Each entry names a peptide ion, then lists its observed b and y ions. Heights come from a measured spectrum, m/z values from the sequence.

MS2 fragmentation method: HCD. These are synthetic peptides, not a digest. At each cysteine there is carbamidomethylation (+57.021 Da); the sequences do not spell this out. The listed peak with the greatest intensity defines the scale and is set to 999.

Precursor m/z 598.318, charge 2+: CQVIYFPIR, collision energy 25
175.1190	53	y1+
288.2030	7	y2+
289.0965	956	b2+
348.1974	4	y5++
385.2558	279	y3+
388.1649	814	b3+
404.7394	10	y6++
454.2737	6	y7++
501.2490	209	b4+
518.3029	12	y8++
532.3242	367	y4+
664.3123	58	b5+
695.3875	937	y5+
808.4716	999	y6+
811.3807	30	b6+
907.5400	886	y7+
1035.5986	21	y8+

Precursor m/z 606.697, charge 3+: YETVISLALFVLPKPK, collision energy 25
147.1128	40	y1+
244.1656	81	y2+
293.1132	441	b2+
394.1609	67	b3+
469.3133	227	y4+
493.2293	52	b4+
582.3973	110	y5+
663.4314	289	y12++
681.4658	180	y6+
712.9656	99	y13++
763.4894	999	y14++
828.0107	123	y15++
828.5342	322	y7+
877.4666	57	b8+
941.6182	82	y8+

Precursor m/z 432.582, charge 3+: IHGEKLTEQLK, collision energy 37
147.1128	554	y1+
251.1503	783	b2+
260.1969	398	y2+
283.1583	225	b5++
308.1717	155	b3+
388.2554	194	y3+
430.2660	80	y7++
437.2143	140	b4+
517.2980	307	y4+
518.7747	25	b9++
523.2980	79	y9++
565.3093	143	b5+
591.8275	127	y10++
618.3457	999	y5+
678.3933	24	b6+
731.4298	406	y6+
859.5247	107	y7+
908.4836	18	b8+
1036.5422	25	b9+
1045.5887	76	y9+

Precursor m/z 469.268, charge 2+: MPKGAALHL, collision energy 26
132.1019	26	y1+
229.1005	111	b2+
269.1608	260	y2+
355.2214	648	y7++
357.1955	88	b3+
382.2449	26	y3+
403.7478	999	y8++
414.2169	16	b4+
453.2820	31	y4+
485.2541	12	b5+
524.3191	45	y5+
556.2912	36	b6+
581.3406	446	y6+
669.3752	366	b7+
709.4355	380	y7+
806.4883	454	y8+

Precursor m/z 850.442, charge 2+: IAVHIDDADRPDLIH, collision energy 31
156.0768	999	y1+
185.1284	274	b2+
269.1608	100	y2+
284.1969	28	b3+
382.2449	38	y3+
421.2558	347	b4+
534.3398	69	b5+
594.3246	59	y5+
640.3175	56	y11++
649.3668	27	b6+
659.8229	119	b12++
708.8469	221	y12++
716.3650	82	b13++
750.4257	183	y6+
758.3812	53	y13++
764.3937	24	b7+
772.9070	12	b14++
793.8997	23	y14++

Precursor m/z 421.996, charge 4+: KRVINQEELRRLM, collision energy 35
150.0583	581	y1+
192.6395	34	b3++
230.1477	32	y5+++
249.1815	40	b4++
263.1424	40	y2+
285.2033	80	b2+
306.2030	72	b5++
344.7180	736	y5++
370.2323	18	b6++
384.2718	80	b3+
409.2393	459	y6++
419.2435	100	y3+
473.7606	727	y7++
497.3558	174	b4+
499.2749	33	b8++
519.6278	177	y12+++
537.7899	999	y8++
594.8113	834	y9++
611.3987	65	b5+
651.3533	38	y10++

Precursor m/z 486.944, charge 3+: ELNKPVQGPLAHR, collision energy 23
175.1190	88	y1+
192.1111	46	y3++
243.1339	119	b2+
243.1396	119	b4++
297.1795	562	y5++
312.1779	115	y2+
325.6903	461	y6++
383.2150	291	y3+
389.7196	310	y7++
405.2294	118	b7++
496.2990	188	y4+
551.8276	170	y10++
593.3518	415	y5+
608.8491	999	y11++
650.3733	899	y6+
665.3911	110	y12++
681.3930	53	b6+
778.4318	112	y7+
809.4516	96	b7+
866.4730	98	b8+

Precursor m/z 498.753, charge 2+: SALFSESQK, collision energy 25
147.1128	35	y1+
159.0764	447	b2+
272.1605	416	b3+
275.1714	23	y2+
362.2034	95	y3+
363.1768	32	y6++
419.2289	48	b4+
419.7189	305	y7++
455.2375	13	y8++
491.2460	77	y4+
506.2609	10	b5+
578.2780	752	y5+
635.3035	3	b6+
722.3356	2	b7+
725.3464	999	y6+
838.4305	446	y7+
850.3941	1	b8+
909.4677	22	y8+

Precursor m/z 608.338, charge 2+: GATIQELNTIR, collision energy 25
129.0659	14	b2+
175.1190	100	y1+
230.1135	302	b3+
288.2030	47	y2+
343.1976	161	b4+
389.2507	68	y3+
437.2431	111	y7++
471.2562	35	b5+
493.7851	120	y8++
503.2936	207	y4+
544.3090	81	y9++
579.8275	21	y10++
600.2988	45	b6+
616.3777	237	y5+
713.3828	33	b7+
745.4203	475	y6+
873.4789	999	y7+
928.4734	8	b9+
986.5629	115	y8+
1041.5575	9	b10+
1087.6106	30	y9+

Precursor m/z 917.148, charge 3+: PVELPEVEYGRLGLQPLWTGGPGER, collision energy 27
175.1190	32	y1+
197.1284	136	b2+
326.1711	381	b3+
439.2551	194	b4+
572.2787	21	y6+
673.3264	17	y7+
764.4189	15	b7+
847.4603	34	y16++
859.4057	40	y8+
928.9919	41	y17++
993.5132	60	y18++
1043.0475	44	y19++
1069.5425	53	y10+
1107.5687	43	y20++
1156.0951	999	y21++
1212.6372	108	y22++
1277.1584	264	y23++
1326.6926	34	y24++
1382.7314	18	b12+